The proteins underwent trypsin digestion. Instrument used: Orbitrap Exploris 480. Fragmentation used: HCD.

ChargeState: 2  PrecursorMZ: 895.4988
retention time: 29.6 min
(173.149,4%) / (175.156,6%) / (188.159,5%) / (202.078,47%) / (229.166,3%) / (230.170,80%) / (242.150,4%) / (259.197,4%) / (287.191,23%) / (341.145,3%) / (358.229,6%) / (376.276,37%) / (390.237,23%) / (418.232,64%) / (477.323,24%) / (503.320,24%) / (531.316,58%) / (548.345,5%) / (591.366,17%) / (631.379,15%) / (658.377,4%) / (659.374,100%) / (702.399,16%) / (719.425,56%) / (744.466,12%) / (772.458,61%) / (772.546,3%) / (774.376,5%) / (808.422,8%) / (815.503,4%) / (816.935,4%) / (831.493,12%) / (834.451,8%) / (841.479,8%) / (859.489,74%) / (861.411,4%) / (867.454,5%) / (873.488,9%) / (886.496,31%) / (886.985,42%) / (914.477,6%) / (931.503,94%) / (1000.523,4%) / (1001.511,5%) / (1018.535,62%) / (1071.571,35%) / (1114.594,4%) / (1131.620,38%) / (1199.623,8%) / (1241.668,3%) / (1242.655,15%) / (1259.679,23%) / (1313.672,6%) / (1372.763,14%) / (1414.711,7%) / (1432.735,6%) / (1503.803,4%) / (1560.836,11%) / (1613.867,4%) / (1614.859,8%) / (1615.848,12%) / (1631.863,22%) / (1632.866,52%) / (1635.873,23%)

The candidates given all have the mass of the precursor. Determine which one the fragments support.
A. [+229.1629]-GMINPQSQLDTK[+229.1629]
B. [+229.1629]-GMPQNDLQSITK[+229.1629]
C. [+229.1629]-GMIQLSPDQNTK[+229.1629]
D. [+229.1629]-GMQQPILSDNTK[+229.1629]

[+229.1629]-GMIQLSPDQNTK[+229.1629], listed as C. Matching the b and y ions to the spectrum gives 10 for A, 8 for B, 21 for C and 10 for D.

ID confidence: very strong, 99%
Peak labels: b4 at 659.37, y6 at 931.50, whole tag at 230.17, b6 at 859.49, b2 at 418.23, y7 at 1018.54, b5 at 772.46, b3 at 531.32, y4 at 719.43, prec-NH3²⁺ at 886.99, y8 at 1131.62, y1 at 376.28, b8 at 1071.57, prec-H2O²⁺ at 886.50, y2 at 477.32, a3 at 503.32, a2 at 390.24, y9 at 1259.68, b1 at 287.19, y3 at 591.37, y4-NH3 at 702.40, a4 at 631.38, y9-NH3 at 1242.66, y10 at 1372.76, a5 at 744.47, a6 at 831.49, b6-H2O at 841.48, y5 at 834.45, b9 at 1199.62, b11 at 1414.71, b10 at 1313.67, y6-NH3 at 914.48, y7-NH3 at 1001.51, int. IQ at 242.15, a1 at 259.20, y11 at 1503.80, y7-H2O at 1000.52, y8-NH3 at 1114.59, y9-H2O at 1241.67, int. PDQ at 341.15